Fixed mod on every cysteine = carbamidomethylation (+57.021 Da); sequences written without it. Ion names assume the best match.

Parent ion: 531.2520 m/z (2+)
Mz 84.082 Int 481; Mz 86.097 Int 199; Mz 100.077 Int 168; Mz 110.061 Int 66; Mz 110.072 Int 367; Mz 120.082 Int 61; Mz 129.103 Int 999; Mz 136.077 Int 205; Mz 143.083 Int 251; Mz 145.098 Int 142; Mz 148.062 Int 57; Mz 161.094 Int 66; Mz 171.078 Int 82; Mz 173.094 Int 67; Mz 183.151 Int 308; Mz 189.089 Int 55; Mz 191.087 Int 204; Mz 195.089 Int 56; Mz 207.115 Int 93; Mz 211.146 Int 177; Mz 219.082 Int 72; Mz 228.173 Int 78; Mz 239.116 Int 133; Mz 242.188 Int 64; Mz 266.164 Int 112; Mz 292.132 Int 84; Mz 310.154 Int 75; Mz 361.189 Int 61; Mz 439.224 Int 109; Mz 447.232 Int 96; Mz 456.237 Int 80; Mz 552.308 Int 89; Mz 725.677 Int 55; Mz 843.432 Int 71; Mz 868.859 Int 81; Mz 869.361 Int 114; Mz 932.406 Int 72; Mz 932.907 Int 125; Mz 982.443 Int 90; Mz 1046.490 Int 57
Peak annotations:
y1: 148.062
y3: 439.224
y4: 552.308
y6: 843.432
b2: 219.082
a2: 191.087
immonium K-NH3: 84.082
immonium L/I: 86.097
immonium Y: 136.077
Candidates, best first: {"SMYQIKYE": 0.95}
Formula: C48H72N10O15S
Precursor error: -0.5 ppm
Bonds covered: 4 of 7
Protein match: Keratin, type II cytoskeletal 8 (KRT8, P05787)
Residues: 280-287
Precursor neutral mass: 1060.489 Da
Residues whose order the peaks leave open: S1-M2, Y3-Q4, K6-Y7

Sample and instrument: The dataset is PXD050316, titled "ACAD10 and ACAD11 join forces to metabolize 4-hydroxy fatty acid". The sample was sourced from Homo sapiens. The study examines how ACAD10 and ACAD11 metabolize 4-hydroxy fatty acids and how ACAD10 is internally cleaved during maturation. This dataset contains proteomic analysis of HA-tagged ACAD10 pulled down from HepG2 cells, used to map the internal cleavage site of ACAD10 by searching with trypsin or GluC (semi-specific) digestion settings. HA/SBP-tagged ACAD10 affinity-purified from HepG2 lysate with anti-HA or streptavidin beads; S-Trap digestion with trypsin/LysC; nano-LC reversed-phase C18 gradient; Orbitrap Fusion Lumos DDA with HCD, Orbitrap MS1/MS2; Proteome Discoverer Sequest search. Sample conditions: material: cell lysate affinity pull-down; extract: anti-HA pull-down. The sample was digested using Glu-C. Fragmentation by HCD; spectra measured on Orbitrap Fusion Lumos.